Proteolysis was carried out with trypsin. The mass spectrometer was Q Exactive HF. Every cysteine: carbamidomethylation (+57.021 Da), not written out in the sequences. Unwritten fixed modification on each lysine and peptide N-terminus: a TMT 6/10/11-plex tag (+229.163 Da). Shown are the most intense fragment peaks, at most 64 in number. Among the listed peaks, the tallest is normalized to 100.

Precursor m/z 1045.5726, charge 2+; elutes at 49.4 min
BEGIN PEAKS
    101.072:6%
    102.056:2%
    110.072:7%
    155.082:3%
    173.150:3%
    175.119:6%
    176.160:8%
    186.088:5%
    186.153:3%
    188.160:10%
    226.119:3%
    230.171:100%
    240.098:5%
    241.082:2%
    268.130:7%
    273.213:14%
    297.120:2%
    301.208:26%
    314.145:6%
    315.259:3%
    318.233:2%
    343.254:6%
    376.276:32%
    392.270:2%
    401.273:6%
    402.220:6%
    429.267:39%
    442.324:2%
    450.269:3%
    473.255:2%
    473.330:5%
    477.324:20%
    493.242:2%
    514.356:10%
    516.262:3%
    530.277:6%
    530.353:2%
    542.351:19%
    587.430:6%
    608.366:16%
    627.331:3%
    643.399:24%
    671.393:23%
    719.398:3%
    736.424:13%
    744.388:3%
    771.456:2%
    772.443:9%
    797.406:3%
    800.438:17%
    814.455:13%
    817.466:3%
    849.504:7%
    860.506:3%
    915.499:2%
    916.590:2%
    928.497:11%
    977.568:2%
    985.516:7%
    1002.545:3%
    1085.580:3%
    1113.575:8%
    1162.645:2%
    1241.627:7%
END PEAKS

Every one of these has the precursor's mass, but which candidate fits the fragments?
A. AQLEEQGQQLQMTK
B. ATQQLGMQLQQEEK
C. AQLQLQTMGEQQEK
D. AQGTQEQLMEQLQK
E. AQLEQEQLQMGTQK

Chosen: A (AQLEEQGQQLQMTK). Ion matches (b and y): 16 for A, 3 for B, 4 for C, 4 for D and 7 for E.

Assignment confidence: very high
What each peak is:
| m/z | ion |
|---|---|
| 101.072 | immonium Q |
| 102.056 | immonium E |
| 186.088 | int(QG) |
| 230.171 | tag ion |
| 273.213 | a(1)+ |
| 301.208 | b(1)+ |
| 314.145 | int(QGQ) |
| 376.276 | y(1)+ |
| 401.273 | a(2)+ |
| 429.267 | b(2)+ |
| 477.324 | y(2)+ |
| 514.356 | a(3)+ |
| 542.351 | b(3)+ |
| 608.366 | y(3)+ |
| 643.399 | a(4)+ |
| 671.393 | b(4)+ |
| 719.398 | y(4)-NH3+ |
| 736.424 | y(4)+ |
| 772.443 | a(5)+ |
| 800.438 | b(5)+ |
| 849.504 | y(5)+ |
| 928.497 | b(6)+ |
| 977.568 | y(6)+ |
| 985.516 | b(7)+ |
| 1085.580 | a(8)+ |
| 1113.575 | b(8)+ |
| 1162.645 | y(8)+ |
| 1241.627 | b(9)+ |